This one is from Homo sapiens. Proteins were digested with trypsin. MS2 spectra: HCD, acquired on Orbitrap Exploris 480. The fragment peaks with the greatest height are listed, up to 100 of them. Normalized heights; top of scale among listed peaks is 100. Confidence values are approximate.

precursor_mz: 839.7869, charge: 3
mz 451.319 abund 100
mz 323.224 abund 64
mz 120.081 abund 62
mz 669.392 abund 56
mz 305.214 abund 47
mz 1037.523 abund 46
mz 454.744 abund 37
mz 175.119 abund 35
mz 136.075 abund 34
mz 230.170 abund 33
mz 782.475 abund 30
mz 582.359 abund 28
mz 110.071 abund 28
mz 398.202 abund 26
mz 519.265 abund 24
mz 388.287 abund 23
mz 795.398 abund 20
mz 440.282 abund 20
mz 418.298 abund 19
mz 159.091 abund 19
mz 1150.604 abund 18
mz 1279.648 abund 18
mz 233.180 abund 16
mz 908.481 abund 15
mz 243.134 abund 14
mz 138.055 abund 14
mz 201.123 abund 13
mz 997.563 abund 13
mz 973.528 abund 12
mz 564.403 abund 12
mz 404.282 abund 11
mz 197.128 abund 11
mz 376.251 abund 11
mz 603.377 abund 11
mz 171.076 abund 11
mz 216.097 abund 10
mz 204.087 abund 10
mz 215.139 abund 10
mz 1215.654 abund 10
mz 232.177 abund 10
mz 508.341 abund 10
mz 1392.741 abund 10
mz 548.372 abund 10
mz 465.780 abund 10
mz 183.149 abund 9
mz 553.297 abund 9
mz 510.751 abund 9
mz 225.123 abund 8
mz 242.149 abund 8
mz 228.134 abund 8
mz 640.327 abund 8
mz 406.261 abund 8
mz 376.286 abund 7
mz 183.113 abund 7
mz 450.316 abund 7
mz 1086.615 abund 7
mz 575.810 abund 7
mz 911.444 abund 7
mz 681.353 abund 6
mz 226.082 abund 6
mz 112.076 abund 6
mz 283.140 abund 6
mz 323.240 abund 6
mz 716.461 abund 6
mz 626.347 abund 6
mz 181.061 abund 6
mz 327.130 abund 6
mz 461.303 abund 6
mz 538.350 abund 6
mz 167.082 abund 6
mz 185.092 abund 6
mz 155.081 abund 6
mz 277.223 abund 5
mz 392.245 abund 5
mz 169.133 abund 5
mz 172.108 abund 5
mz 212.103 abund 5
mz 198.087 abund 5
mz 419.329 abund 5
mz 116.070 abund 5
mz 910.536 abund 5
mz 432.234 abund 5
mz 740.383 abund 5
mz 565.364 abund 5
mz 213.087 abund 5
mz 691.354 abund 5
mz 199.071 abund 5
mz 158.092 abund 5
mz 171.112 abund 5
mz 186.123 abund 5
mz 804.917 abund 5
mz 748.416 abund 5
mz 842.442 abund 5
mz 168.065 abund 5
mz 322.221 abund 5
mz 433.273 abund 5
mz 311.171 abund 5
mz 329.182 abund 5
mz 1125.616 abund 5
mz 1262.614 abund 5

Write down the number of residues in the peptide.
Residue count: 16.

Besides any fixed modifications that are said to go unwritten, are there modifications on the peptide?
Yes; a TMTpro tag on the N-terminus, oxidation on M2 and a TMTpro tag on K16.

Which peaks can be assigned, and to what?
cleaved tag 305.214
int(LQS-H2O) 311.171
int(LQS) 329.182
b1 406.261
y1 451.319
b2 553.297
y2 582.359
y3 669.392
b3 681.353
y4 782.475
b4 795.398
b5 908.481
y5 910.536
b6-CH4SO 973.528
y6 997.563
b6 1037.523
b7-CH4SO 1086.615
y7 1125.616
b7 1150.604
b8-CH4SO 1215.654
b8-NH3 1262.614
b8 1279.648
b9 1392.741

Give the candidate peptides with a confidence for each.
- (tmtpro)-TM(ox)QNLEIELQSQLSMK(tmtpro): 0.99

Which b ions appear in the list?
b1, b2, b3, b4, b5, b6, b7, b8 and b9.

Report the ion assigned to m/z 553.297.
m/z 553.297 is assigned as b2, that is, the first 2 residues (TM), charge 1+.

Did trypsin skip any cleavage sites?
No missed cleavages.

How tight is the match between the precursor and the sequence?
Computed m/z 839.7898, giving -3.4 ppm error.